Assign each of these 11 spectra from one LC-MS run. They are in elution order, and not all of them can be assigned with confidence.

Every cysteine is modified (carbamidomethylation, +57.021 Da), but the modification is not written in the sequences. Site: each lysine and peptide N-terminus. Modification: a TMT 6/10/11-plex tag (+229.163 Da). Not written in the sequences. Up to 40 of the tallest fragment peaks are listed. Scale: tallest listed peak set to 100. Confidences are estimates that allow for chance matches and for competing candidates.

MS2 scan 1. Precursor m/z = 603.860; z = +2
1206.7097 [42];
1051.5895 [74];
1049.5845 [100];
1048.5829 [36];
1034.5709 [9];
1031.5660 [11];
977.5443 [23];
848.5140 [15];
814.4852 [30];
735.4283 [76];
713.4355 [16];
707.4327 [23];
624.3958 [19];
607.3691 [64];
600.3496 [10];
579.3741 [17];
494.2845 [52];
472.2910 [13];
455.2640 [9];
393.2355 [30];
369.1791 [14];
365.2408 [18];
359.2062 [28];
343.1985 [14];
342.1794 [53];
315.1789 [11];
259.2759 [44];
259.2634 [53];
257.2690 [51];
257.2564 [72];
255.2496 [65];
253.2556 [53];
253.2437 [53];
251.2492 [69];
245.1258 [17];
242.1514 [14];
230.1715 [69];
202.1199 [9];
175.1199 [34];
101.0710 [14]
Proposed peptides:
1) YTLQLPSR (confidence 0.99)
Peaks accounted for:
* 101.07 = imm. Q
* 175.12 = y1
* 230.17 = whole tag
* 245.13 = y2-17
* 342.18 = y3-17
* 343.20 = internal-TLQ
* 359.21 = y3
* 365.24 = a1
* 393.24 = b1
* 455.26 = y4-17
* 472.29 = y4
* 494.28 = b2
* 579.37 = a3
* 600.35 = y5
* 607.37 = b3
* 707.43 = a4
* 713.44 = y6
* 735.43 = b4
* 814.49 = y7
* 848.51 = b5
* 1206.71 = p

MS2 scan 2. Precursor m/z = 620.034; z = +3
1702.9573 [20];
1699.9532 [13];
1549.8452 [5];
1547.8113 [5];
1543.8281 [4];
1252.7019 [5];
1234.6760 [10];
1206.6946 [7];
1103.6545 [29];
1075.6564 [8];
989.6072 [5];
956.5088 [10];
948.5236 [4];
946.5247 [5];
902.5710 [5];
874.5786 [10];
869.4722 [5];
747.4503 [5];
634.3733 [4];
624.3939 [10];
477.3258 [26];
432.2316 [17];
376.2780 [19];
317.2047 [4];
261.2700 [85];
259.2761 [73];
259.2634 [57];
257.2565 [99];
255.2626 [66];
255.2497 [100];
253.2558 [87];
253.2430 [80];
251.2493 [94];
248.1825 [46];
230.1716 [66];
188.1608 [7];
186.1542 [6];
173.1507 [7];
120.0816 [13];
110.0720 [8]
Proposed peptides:
1) SDKLSNMFTK (confidence 0.90)
Peaks accounted for:
* 120.08 = imm. F
* 230.17 = whole tag
* 317.20 = b1
* 376.28 = y1
* 432.23 = b2
* 477.33 = y2
* 624.39 = y3
* 869.47 = y5
* 874.58 = a4
* 902.57 = b4
* 956.51 = y6
* 989.61 = b5
* 1075.66 = a6
* 1103.65 = b6
* 1206.69 = a7
* 1234.68 = b7

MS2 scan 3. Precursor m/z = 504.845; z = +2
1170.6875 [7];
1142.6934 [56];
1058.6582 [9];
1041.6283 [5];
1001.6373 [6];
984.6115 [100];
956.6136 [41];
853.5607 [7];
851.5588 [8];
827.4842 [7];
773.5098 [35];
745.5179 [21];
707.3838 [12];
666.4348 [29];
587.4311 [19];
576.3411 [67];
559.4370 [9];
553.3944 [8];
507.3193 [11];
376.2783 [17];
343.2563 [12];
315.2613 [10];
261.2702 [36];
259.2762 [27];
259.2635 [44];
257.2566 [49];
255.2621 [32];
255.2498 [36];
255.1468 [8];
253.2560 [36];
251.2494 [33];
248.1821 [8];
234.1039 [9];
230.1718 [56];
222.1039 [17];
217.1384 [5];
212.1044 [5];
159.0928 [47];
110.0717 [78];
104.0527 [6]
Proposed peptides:
1) IPIIAPR (confidence 0.80)
2) none of these (confidence 0.20)
Peaks accounted for:
* 230.17 = whole tag
* 255.15 = y2-17
* 315.26 = a1
* 343.26 = b1
* 553.39 = b3
* 666.43 = y6

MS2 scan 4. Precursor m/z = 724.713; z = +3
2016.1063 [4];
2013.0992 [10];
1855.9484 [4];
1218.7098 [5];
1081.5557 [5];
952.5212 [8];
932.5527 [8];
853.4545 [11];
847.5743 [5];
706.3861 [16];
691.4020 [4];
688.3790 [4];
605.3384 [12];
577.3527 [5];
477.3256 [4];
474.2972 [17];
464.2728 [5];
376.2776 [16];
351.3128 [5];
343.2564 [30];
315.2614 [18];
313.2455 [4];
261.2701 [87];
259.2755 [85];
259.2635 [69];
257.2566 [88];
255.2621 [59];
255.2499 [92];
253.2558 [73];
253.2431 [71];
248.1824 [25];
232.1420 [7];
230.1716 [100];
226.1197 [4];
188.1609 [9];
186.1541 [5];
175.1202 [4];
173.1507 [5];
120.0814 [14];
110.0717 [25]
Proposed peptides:
1) SFLNCCASAPQMVTK (confidence 0.90)
Peaks accounted for:
* 120.08 = imm. F
* 230.17 = whole tag
* 376.28 = y1
* 464.27 = b2
* 477.33 = y2
* 577.35 = b3
* 691.40 = b4
* 932.55 = y6
Further peaks fit a co-eluting peptide: LMMTFVENQNKK [z=3] - b2 474.30, b3 605.34, b4 706.39, b5 853.45, b6 952.52

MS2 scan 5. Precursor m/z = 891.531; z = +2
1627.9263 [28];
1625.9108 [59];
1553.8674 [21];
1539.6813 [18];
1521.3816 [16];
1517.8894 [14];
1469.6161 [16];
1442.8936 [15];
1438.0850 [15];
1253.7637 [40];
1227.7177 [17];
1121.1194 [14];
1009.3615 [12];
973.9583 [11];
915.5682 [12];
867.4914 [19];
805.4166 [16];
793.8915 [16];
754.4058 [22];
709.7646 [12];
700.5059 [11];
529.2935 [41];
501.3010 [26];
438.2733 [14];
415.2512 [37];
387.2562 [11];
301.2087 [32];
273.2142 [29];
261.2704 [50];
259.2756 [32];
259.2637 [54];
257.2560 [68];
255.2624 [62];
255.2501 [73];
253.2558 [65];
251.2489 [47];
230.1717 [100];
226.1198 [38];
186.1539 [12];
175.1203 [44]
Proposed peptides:
1) ANNPQIVSLQLTVR (confidence 0.90)
Peaks accounted for:
* 175.12 = y1
* 230.17 = whole tag
* 273.21 = a1
* 301.21 = b1
* 387.26 = a2
* 415.25 = b2
* 438.27 = internal-PQIV
* 501.30 = a3
* 529.29 = b3
* 754.41 = b5
* 867.49 = b6
* 915.57 = y8
* 1253.76 = y11

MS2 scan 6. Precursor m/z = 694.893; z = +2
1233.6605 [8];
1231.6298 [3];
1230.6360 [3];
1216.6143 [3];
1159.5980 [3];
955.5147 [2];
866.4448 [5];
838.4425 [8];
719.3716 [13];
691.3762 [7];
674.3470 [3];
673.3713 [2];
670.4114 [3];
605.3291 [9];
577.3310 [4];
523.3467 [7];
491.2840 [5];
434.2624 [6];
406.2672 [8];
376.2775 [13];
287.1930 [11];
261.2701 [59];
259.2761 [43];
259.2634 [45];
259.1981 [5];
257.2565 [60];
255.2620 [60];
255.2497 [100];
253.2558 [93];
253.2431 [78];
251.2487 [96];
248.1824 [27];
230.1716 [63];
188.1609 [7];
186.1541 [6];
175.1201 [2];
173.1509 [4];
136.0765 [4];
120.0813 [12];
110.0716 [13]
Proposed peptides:
1) GFGNNFFK (confidence 0.90)
Peaks accounted for:
* 120.08 = imm. F
* 230.17 = whole tag
* 259.20 = a1
* 287.19 = b1
* 376.28 = y1
* 406.27 = a2
* 434.26 = b2
* 491.28 = b3
* 523.35 = y2
* 577.33 = a4
* 605.33 = b4
* 670.41 = y3
* 691.38 = a5
* 719.37 = b5
* 838.44 = a6
* 866.44 = b6

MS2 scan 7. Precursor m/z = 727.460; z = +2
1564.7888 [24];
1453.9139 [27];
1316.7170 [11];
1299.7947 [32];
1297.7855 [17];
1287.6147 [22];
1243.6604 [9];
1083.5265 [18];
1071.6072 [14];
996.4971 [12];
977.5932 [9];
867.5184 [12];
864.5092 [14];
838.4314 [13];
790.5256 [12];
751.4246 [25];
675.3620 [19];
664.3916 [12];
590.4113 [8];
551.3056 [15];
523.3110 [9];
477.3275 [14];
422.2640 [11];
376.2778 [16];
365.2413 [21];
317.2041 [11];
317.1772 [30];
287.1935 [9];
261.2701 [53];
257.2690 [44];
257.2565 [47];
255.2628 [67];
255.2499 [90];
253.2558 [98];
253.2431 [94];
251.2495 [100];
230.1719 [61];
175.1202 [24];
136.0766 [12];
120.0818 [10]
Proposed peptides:
1) GYTLSLLTK (confidence 0.90)
Peaks accounted for:
* 136.08 = imm. Y
* 230.17 = whole tag
* 287.19 = b1
* 376.28 = y1
* 422.26 = a2
* 477.33 = y2
* 523.31 = a3
* 551.31 = b3
* 590.41 = y3
* 664.39 = b4
* 751.42 = b5
* 790.53 = y5
* 864.51 = b6
* 977.59 = b7
* 1453.91 = p

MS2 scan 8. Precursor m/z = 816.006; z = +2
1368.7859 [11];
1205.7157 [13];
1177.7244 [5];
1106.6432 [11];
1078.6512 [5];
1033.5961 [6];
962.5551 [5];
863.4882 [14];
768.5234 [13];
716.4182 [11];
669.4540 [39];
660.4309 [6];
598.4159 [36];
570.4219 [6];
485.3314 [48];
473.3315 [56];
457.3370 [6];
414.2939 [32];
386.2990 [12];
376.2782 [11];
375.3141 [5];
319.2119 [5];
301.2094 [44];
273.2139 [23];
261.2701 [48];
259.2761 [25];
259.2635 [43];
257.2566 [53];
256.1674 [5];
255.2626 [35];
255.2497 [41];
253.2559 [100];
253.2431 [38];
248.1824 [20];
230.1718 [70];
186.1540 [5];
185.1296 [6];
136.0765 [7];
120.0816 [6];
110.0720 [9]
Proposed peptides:
1) AIALAVFGGEPK (confidence 0.99)
Peaks accounted for:
* 120.08 = imm. F
* 230.17 = whole tag
* 256.17 = internal-ALA
* 273.21 = a1
* 301.21 = b1
* 376.28 = y1
* 386.30 = a2
* 414.29 = b2
* 457.34 = a3
* 473.33 = y2
* 485.33 = b3
* 570.42 = a4
* 598.42 = b4
* 669.45 = b5
* 716.42 = y5
* 768.52 = b6
* 863.49 = y6
* 962.56 = y7
* 1033.60 = y8

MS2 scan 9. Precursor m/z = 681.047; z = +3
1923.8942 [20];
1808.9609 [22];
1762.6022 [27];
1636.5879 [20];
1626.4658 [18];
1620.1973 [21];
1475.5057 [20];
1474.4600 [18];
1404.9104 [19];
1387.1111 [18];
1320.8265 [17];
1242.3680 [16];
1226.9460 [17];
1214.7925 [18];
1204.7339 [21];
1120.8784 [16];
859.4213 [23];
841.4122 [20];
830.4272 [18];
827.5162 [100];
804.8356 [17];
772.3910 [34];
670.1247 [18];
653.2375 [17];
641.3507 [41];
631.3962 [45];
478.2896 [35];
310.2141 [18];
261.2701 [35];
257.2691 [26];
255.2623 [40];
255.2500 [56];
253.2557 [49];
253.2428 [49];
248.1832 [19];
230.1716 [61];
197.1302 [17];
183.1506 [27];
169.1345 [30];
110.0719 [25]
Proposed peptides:
1) TFYMSAGQVPVPIVFR (confidence 0.90)
Peaks accounted for:
* 230.17 = whole tag
* 310.21 = internal-VPI
* 478.29 = b2
* 631.40 = y5
* 641.35 = b3
* 772.39 = b4
* 827.52 = y7
* 841.41 = b5-18
* 859.42 = b5

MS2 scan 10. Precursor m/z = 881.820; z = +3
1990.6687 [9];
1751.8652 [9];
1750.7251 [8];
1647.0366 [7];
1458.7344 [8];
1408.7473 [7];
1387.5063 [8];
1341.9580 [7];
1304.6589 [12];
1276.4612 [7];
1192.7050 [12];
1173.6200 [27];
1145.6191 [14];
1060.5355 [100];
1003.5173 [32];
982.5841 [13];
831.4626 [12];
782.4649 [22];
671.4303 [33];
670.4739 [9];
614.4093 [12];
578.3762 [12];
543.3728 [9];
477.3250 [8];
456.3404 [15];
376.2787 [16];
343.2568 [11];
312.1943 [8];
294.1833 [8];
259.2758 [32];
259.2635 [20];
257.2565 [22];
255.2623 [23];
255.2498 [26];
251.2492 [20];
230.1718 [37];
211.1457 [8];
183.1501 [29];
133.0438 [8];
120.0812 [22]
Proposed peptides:
1) ILSAGCGDGIMFPITVGFTTK (confidence 0.99)
Peaks accounted for:
* 120.08 = imm. F
* 133.04 = imm. C(cam)
* 183.15 = internal-PI-28
* 211.15 = internal-PI
* 230.17 = whole tag
* 294.18 = internal-PIT-18
* 312.19 = internal-PIT
* 343.26 = b1
* 376.28 = y1
* 456.34 = b2
* 477.33 = y2
* 543.37 = b3
* 578.38 = y3
* 614.41 = b4
* 671.43 = b5
* 782.46 = y5
* 831.46 = b6
* 982.58 = y7
* 1003.52 = b8
* 1060.54 = b9
* 1145.62 = a10
* 1173.62 = b10
* 1304.66 = b11

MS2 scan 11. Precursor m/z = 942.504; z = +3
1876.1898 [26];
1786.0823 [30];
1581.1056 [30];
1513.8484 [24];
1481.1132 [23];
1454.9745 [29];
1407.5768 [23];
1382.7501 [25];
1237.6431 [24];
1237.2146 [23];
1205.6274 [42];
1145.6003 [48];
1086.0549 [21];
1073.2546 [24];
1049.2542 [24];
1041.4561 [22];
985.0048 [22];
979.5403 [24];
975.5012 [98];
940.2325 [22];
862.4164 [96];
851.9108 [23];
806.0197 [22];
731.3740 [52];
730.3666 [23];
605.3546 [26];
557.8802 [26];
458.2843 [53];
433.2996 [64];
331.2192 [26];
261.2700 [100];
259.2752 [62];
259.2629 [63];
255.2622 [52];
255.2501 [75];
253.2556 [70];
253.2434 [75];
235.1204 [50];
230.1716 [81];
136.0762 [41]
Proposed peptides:
1) ICNNMLLGISMIGTSEAMNLGK (confidence 0.60)
2) none of these (confidence 0.40)
Peaks accounted for:
* 230.17 = whole tag
* 433.30 = y2
* 731.37 = b4
* 862.42 = b5
* 975.50 = b6
* 1145.60 = b8

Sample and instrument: Organism: Mytilus galloprovincialis. Recorded for this sample: material: oocytes; multiplexed conditions: seawater control, DMSO 1.5 M, ethylene glycol 1.5 M, each cryoprotectant with flash freezing or monitored slow freezing; fraction: 8. Proteins were cut into peptides with trypsin. Spectra from LTQ Orbitrap Elite.